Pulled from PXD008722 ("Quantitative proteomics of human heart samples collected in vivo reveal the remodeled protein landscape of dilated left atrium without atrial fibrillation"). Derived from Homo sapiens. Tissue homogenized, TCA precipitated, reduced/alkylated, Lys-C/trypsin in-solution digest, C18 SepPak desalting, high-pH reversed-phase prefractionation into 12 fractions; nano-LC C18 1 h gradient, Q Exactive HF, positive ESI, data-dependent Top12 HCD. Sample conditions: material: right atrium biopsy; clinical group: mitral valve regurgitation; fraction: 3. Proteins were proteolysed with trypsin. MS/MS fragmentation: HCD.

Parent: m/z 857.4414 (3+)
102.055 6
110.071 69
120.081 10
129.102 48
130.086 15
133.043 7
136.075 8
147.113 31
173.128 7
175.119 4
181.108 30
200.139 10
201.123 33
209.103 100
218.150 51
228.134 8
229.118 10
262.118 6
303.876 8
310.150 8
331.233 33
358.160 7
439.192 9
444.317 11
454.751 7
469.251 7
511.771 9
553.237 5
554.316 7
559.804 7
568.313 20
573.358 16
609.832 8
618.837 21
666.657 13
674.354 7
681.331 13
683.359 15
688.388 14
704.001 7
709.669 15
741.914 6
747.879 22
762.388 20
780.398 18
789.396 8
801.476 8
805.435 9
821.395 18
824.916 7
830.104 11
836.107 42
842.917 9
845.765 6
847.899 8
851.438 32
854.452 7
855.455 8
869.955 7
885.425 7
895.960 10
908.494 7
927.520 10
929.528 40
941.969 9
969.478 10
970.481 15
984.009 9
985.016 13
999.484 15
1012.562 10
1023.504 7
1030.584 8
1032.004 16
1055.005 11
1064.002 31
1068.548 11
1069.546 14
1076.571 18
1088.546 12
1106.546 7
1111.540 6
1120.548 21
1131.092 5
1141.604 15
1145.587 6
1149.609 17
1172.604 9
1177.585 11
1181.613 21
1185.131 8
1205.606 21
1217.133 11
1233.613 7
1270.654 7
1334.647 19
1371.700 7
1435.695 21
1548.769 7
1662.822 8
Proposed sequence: HATENKVKNLTEEM(+15.99)AGLDEIIAK, probability 0.99
Monoisotopic mass: 2569.3058 Da; Precursor error: -1.3 ppm; Share of listed intensity explained: 77%; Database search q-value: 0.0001
Fragment ions:
ion	m/z
b2	209.10
H immonium	110.07
y2	218.15
y1-H2O	129.10
precursor-CH4SO^3	836.11
y9	929.53
y3	331.23
y2-NH3	201.12
precursor-H2O^3	851.44
y1	147.11
b19^2	1064.00
a2	181.11
b13^2	747.88
y11	1205.61
b20^2	1120.55
b11^2	618.84
y21^2	1181.61
y13	1435.70
b7-H2O	762.39
b10^2	568.31
y12	1334.65
b7	780.40
b14^2	821.40
y10	1076.57
y21-CH4SO^2	1149.61
y5	573.36
b12^2	683.36
b18^2	999.48
y1-NH3	130.09
y11-CH4SO	1141.60
y6	688.39
b6	681.33
y22^2	1217.13
y4	444.32
b19-H2O^2	1055.01
internal-LD	229.12
y16^2	895.96
y2-H2O	200.14
y10-CH4SO	1012.56
b4	439.19
b9^2	511.77
b17^2	941.97
y21-H2O^2	1172.60
b11-H2O^2	609.83
y7	801.48
b3	310.15
y15	1662.82
y22-CH4SO^2	1185.13
internal-NL	228.13
y13-CH4SO	1371.70
b16^2	885.43
internal-LDE	358.16
y12-CH4SO	1270.65
b12-H2O^2	674.35
b8^2	454.75
b10-NH3^2	559.80
b8	908.49
y14	1548.77
E immonium	102.06
b20-H2O^2	1111.54
b5	553.24
y20^2	1131.09